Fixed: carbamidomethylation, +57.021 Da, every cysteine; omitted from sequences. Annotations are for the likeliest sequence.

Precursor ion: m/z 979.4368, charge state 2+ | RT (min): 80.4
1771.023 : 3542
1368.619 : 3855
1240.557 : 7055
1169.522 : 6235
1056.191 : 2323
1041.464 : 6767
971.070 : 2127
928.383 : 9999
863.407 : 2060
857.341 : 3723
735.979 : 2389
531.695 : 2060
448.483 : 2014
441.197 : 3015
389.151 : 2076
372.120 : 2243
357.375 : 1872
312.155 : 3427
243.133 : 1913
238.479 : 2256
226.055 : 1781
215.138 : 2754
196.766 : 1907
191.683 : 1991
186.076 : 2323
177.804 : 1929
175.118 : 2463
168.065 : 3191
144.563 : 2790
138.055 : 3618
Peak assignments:
  928.383 y7
  1240.557 y10
  1041.464 y8
  1169.522 y9
  1368.619 y11
  857.341 y6
  312.155 b3-H2O
  441.197 b4-H2O
  215.138 a2
  175.118 y1
  389.151 internal-EMQ
  243.133 b2
ID: ELSEMQAQLAEECTYR - very high, 99%
PTMs: only the fixed ones | Molecular formula: C80H128N22O31S2 | Calculated mass: 1956.8557 Da | Error: +1.7 ppm | Bond coverage: 8 of 15 | Taxon: Dicentrarchus labrax | Order taken from the database: E1-L2, S3-M5, E11-Y15

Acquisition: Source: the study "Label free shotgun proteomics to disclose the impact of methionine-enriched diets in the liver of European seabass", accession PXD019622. The sample comes from Dicentrarchus labrax. Recorded for this sample: material: liver; time: 85 days of feeding. Digest: trypsin. Acquisition instrument: Q Exactive.